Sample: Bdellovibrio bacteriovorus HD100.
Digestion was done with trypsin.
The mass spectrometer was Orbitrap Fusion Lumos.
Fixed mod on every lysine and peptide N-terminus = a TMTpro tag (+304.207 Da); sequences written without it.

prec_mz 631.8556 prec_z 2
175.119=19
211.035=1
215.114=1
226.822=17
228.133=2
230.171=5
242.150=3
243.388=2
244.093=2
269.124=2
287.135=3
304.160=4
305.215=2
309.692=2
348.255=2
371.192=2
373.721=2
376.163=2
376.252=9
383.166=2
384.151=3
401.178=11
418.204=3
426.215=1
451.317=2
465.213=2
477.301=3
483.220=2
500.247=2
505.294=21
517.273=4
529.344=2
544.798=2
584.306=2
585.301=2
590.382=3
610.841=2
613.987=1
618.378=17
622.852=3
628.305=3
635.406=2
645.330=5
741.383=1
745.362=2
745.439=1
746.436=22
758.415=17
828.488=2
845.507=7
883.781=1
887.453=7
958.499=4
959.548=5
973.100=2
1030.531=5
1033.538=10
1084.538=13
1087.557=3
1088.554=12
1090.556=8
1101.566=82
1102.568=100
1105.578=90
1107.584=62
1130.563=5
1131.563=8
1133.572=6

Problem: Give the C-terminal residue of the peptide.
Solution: Arginine, i.e. R.

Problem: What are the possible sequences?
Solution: AEIQVNER [near certain]

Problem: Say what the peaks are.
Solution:
mz,ion
175.119,y1
287.135,y2-NH3
304.160,y2
305.215,cleaved tag
348.255,a1
371.192,EIQ internal
376.252,b1
401.178,y3-NH3
418.204,y3
477.301,a2
500.247,y4-NH3
505.294,b2
517.273,y4
590.382,a3
618.378,b3
622.852,precursor-H2O^2
628.305,y5-NH3
645.330,y5
741.383,y6-NH3
746.436,b4
758.415,y6
845.507,b5
887.453,y7
959.548,b6

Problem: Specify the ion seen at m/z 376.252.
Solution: At m/z 376.252 the ion is b1, which denotes the first residue (A), charge 1+.

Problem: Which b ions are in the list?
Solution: b1, b2, b3, b4, b5 and b6.

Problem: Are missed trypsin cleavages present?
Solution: None were missed.

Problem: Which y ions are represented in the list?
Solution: y1, y2, y3, y4, y5, y6 and y7.